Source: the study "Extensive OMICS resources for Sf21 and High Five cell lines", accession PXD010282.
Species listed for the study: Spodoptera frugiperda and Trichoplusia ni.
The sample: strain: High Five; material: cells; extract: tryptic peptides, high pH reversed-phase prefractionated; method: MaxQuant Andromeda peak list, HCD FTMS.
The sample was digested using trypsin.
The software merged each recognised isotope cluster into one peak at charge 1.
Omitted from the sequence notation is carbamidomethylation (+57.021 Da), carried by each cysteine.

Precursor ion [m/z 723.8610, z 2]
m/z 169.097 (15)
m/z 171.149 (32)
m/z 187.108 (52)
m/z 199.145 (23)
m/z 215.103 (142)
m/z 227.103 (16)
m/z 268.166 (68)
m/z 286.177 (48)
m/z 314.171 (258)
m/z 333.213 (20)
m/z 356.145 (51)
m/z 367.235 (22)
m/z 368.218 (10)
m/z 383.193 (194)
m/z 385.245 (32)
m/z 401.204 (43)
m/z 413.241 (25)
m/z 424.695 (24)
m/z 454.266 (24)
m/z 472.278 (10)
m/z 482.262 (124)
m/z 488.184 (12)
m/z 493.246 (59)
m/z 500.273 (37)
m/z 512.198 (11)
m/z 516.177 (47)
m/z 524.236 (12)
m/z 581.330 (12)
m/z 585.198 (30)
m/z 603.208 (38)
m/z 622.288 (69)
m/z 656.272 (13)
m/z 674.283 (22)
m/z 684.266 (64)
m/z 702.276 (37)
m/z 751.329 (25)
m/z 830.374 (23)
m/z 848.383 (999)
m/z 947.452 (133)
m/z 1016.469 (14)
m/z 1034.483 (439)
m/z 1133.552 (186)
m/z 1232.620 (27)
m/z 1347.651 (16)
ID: not identified